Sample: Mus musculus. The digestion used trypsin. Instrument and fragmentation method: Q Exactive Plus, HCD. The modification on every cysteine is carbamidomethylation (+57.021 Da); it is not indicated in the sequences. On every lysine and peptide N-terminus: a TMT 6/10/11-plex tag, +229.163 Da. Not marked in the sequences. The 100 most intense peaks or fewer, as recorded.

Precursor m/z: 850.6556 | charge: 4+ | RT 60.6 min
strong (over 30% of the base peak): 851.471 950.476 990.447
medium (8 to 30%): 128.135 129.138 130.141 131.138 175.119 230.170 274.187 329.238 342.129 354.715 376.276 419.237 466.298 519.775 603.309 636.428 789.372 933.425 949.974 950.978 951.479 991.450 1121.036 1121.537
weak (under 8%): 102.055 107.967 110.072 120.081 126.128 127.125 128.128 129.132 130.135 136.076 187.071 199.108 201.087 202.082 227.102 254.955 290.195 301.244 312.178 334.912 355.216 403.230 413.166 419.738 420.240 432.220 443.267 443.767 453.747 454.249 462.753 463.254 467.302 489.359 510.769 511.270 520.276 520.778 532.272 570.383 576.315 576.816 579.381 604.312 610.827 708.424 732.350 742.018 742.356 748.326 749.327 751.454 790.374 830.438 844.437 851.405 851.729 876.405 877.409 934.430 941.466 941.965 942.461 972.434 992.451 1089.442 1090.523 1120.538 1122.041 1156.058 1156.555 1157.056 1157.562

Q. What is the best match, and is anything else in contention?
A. VHLEESNLSYREPDPEDAVGGSGEAEEVR (high)

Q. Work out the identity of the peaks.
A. 990.45 is y10 | 950.48 is b14²⁺ 13C | 991.45 is y10 13C | 230.17 is whole tag | 950.98 is b14²⁺ 13C2 | 949.97 is b14²⁺ | 1121.04 is b17²⁺ 13C | 466.30 is b2 | 342.13 is int(EPD) | 175.12 is y1 | 274.19 is y2 | 130.14 is reporter | 519.78 is b7²⁺ | 128.14 is reporter | 603.31 is y5 | 354.72 is b4²⁺ | 933.43 is y9 | 419.24 is b5²⁺ | 131.14 is reporter | 1121.54 is b17²⁺ 13C2 | 951.48 is b14²⁺ 13C3 | 789.37 is y7 | 329.24 is b1 | 129.14 is reporter | 992.45 is y10 13C2 | 510.77 is b7-H2O²⁺ | 128.13 is reporter | 1156.56 is b18²⁺ 13C | 1157.06 is b18²⁺ 13C2 | 1120.54 is b17²⁺ | 520.28 is b7²⁺ 13C | 127.13 is reporter | 462.75 is b6²⁺ | 227.10 is int(EP) | 110.07 is imm(H) | 511.27 is b7-H2O²⁺ 13C | 136.08 is imm(Y) | 130.14 is reporter | 129.13 is reporter | 453.75 is b6-H2O²⁺ | 419.74 is b5²⁺ 13C | 941.47 is b14-NH3²⁺ | 579.38 is b3 | 126.13 is reporter | 355.22 is b4²⁺ 13C | 467.30 is b2 13C | 934.43 is y9 13C | 604.31 is y5 13C | 876.41 is y8 | 708.42 is b4 | 1122.04 is b17²⁺ 13C3 | 790.37 is y7 13C | 301.24 is a1 | 403.23 is y3 | 1157.56 is b18²⁺ 13C3 | 413.17 is int(PEDA) | 532.27 is y4 | 1156.06 is b18²⁺ | 576.32 is b8²⁺ | 576.82 is b8²⁺ 13C | 102.06 is imm(E) | 201.09 is int(EA) | 972.43 is y10-H2O | 941.97 is b14-NH3²⁺ 13C | 463.25 is b6²⁺ 13C | 610.83 is b9-H2O²⁺ | 199.11 is int(EP-CO) | 732.35 is y6 | 877.41 is y8 13C | 202.08 is int(SN) | 454.25 is b6-H2O²⁺ 13C | 942.46 is b14-NH3²⁺ 13C2 | 290.20 is b3²⁺ | 187.07 is int(DA) | 420.24 is b5²⁺ 13C2 | 520.78 is b7²⁺ 13C2

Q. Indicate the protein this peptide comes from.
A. Lymphocyte specific 1 (Lsp1, A2A6J7), residues 131 to 159.

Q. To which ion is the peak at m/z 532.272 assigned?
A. m/z 532.272 is labelled y4, which refers to the last 4 residues (EEVR), charge 1+.